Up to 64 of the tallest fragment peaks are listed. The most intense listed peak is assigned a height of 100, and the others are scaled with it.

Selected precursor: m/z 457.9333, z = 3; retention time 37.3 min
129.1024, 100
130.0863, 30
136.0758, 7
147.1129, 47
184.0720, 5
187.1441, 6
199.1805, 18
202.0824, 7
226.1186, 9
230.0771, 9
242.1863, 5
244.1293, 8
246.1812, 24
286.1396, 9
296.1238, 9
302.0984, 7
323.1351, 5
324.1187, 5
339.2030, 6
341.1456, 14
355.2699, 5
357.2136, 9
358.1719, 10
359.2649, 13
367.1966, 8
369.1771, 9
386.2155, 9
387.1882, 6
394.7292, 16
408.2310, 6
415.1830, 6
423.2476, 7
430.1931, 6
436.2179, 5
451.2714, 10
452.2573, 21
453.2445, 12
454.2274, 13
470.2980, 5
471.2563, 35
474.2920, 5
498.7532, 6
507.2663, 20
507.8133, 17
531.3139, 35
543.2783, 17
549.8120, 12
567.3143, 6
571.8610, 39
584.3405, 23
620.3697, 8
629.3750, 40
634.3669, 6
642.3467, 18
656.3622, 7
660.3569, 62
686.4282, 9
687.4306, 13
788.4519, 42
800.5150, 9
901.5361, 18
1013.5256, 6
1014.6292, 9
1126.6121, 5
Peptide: NDKLIKEGDIVK
Certainty: near certain
Modified residues: none | Theoretical neutral mass: 1370.7769 Da | Bond coverage: 11 of 11 | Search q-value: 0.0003 | Protein match: ATP synthase F(1) complex subunit alpha, mitochondrial (ATP5F1A, P25705) | Taxon: Homo sapiens
Peaks accounted for:
* 147.1129 = y1
* 246.1812 = y2
* 359.2649 = y3
* 474.2920 = y4
* 531.3139 = y5
* 660.3569 = y6
* 788.4519 = y7
* 394.7292 = y7^2+
* 901.5361 = y8
* 451.2714 = y8^2+
* 1014.6292 = y9
* 507.8133 = y9^2+
* 571.8610 = y10^2+
* 629.3750 = y11^2+
* 230.0771 = b2
* 358.1719 = b3
* 471.2563 = b4
* 584.3405 = b5
* 1013.5256 = b9
* 507.2663 = b9^2+
* 1126.6121 = b10
* 129.1024 = y1-H2O
* 130.0863 = y1-NH3
* 642.3467 = y6-H2O
* 386.2155 = y7-NH3^2+
* 620.3697 = y11-H2O^2+
* 341.1456 = b3-NH3
* 453.2445 = b4-H2O
* 454.2274 = b4-NH3
* 567.3143 = b5-NH3
* 498.7532 = b9-NH3^2+
* 202.0824 = a2
* 452.2573 = p-NH3^3+
* 242.1863 = int(KL)
* 244.1293 = int(DK)
* 286.1396 = int(GDI)
* 302.0984 = int(EGD)
* 355.2699 = int(KLI)
* 357.2136 = int(DKL)
* 415.1830 = int(EGDI)
* 430.1931 = int(KEGD)
* 470.2980 = int(DKLI)

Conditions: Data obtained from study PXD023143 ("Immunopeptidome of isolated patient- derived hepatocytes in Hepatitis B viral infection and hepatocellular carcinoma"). Derived from Homo sapiens. Sample details: extract: HLA-I bound peptides (immunoprecipitation). Protease treatment was omitted before the peptides were measured. The fragmentation method was HCD, and the measurements were made on Orbitrap Fusion Lumos.